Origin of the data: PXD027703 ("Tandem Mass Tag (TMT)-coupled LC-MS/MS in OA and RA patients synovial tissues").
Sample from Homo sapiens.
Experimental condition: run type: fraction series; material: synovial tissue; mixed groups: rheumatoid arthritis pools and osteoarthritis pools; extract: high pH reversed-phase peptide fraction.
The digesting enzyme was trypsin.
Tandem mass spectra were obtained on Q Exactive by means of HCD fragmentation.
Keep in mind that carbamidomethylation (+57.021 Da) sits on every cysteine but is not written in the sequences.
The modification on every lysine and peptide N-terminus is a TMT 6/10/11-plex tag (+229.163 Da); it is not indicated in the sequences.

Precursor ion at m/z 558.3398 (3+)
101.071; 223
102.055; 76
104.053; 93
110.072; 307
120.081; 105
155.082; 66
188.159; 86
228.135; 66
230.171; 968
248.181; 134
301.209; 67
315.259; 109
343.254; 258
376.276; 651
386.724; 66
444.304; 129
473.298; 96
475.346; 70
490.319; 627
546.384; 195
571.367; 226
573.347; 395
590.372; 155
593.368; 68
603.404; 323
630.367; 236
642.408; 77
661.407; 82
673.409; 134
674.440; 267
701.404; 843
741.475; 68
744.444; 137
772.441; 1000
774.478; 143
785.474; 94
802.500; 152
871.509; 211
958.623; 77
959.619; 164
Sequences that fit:
1) LTEQAVQAINK (0.99)
Formula: C68[13C]8H131N17[15N]2O22 | Calculated monoisotopic mass: 1671.9925 Da | Precursor error: +3.0 ppm | Matched intensity: 73% | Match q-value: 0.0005 | Taxon: Homo sapiens | Stretches of unproven order: none
Peak assignments: 101.07 [Q immonium], 102.06 [E immonium], 228.14 [internal VQ], 230.17 [tag ion], 315.26 [a_1], 343.25 [b_1], 376.28 [y_1], 444.30 [b_2], 473.30 [y_2-NH3], 490.32 [y_2], 573.35 [b_3], 603.40 [y_3], 673.41 [a_4], 674.44 [y_4], 701.40 [b_4], 744.44 [a_5], 772.44 [b_5], 785.47 [y_5-NH3], 802.50 [y_5], 871.51 [b_6]